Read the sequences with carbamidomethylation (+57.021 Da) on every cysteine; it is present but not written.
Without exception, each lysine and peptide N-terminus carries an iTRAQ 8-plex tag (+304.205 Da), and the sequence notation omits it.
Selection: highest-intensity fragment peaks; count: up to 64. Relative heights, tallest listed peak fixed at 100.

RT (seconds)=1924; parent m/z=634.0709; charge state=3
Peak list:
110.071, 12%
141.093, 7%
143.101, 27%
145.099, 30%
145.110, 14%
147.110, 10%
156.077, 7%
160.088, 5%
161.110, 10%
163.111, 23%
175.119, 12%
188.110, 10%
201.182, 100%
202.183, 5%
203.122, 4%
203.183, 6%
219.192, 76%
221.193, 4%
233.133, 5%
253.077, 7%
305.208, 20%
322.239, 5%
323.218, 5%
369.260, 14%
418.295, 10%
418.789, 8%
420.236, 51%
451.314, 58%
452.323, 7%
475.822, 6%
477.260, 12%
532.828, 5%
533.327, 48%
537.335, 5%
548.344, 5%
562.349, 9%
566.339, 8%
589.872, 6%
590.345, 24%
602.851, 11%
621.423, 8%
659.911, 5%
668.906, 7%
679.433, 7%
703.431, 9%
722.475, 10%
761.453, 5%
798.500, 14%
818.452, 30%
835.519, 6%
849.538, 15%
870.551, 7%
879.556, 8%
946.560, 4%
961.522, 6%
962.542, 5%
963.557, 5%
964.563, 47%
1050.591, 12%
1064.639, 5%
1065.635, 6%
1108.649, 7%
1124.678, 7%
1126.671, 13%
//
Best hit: KVNDLTGIK
Confidence in the match: 99%
Formula: C64[13C]21H150N21[15N]3O23 | Cleavages seen: 8 of 8 | Protein match: 26S proteasome regulatory subunit 7 (C7M84_002649, A0A3R7MC01) | Residues: 65-73 | Species: Penaeus vannamei | Order not fixed by the main ion series: none
Fragment annotation:
* 369.26 = b1^2+
* 418.79 = b2^2+
* 451.31 = y1
* 475.82 = b3^2+
* 533.33 = b4^2+
* 589.87 = b5^2+
* 621.42 = y3
* 659.91 = b7-H2O^2+
* 668.91 = b7^2+
* 722.48 = y4
* 1064.64 = y7
* 1065.64 = b4

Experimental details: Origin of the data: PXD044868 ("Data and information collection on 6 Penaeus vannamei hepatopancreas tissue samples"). This sample is of Penaeus vannamei origin. Sample details: material: hepatopancreas; treatment: white spot syndrome virus infection; time: 12 h post infection. Protease: trypsin. Acquisition was done on Q Exactive HF.